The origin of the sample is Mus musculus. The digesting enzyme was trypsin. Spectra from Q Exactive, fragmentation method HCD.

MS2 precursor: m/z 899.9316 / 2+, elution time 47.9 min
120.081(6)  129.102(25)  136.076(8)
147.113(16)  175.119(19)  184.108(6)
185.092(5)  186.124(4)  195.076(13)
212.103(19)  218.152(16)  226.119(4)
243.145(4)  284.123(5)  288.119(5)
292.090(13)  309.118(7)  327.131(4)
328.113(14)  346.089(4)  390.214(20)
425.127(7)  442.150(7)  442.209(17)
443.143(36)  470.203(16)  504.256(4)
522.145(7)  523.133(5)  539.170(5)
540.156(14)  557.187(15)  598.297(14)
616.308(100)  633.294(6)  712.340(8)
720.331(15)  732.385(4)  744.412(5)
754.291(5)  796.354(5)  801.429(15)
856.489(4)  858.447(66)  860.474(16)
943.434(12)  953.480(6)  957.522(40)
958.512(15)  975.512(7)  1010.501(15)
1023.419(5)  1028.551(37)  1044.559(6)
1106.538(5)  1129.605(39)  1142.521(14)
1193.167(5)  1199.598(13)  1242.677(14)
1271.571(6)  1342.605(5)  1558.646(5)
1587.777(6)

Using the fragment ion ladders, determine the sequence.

With a charge of 2+, the precursor at m/z 899.9316 amounts to 1797.849 Da as a neutral molecule.

For the y series, read from the C-terminus and start from water plus a proton (19.018):
y1 147.113: +128.095 = K
y3 390.214: +243.101 = tentatively D + Q, or E + N, or G + W, order unknown
y5 616.308: +226.094 = tentatively E + P, order unknown
y6 744.412: +128.104 = K
y7 801.429: +57.017 = G
y8 858.447: +57.018 = G
y9 957.522: +99.075 = V
y10 1028.551: +71.029 = A
y11 1129.605: +101.054 = T
y12 1242.677: +113.072 = L/I
y ion 1587.777: +345.100 = a stretch of undetermined residues
Final y -> MH+: 211.08 = tentatively N + P, order unknown

With a proton (1.007) as the starting point, the b ladder from the N-terminus reads:
b2 212.103: +211.096 = tentatively N + P, order unknown
b3 327.131: +115.028 = possibly D
b4 442.150: +115.019 = D
b5 557.187: +115.037 = D

The steps fix <211.096><115.028>DDLTAVGGK<226.094><243.101>K, where a mass stands for residues that they leave open. I and L are not distinguished.

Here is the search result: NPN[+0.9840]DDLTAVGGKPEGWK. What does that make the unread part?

NP weighs 211.096, for the gap of 211.096.
N[+0.9840] weighs 115.027, for the gap of 115.028.
PE weighs 226.095, for the gap of 226.094.
GW weighs 243.101, for the gap of 243.101.
Its calculated mass is 1797.853 Da, and the precursor gives 1797.849.

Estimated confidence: 0.99
Peaks accounted for: 616.308 = y5, 858.447 = y8, 957.522 = y9, 1129.605 = y11, 1028.551 = y10, 443.143 = PN[+0.9840]DD internal, 129.102 = y1-H2O, 390.214 = y3, 212.103 = b2, 147.113 = y1, 470.203 = PEGW internal, 557.187 = b5, 801.429 = y7, 540.156 = b5-NH3, 1242.677 = y12, 598.297 = y5-H2O, 328.113 = PN[+0.9840]D internal, 195.076 = b2-NH3, 309.118 = b3-H2O, 442.150 = b4, 425.127 = b4-NH3, 184.108 = a2, 1587.777 = y15, 284.123 = PEG internal, 754.291 = b7-NH3, 744.412 = y6, 539.170 = b5-H2O, 243.145 = GGK internal, 327.131 = b3, 186.124 = GK internal, 346.089 = N[+0.9840]DD internal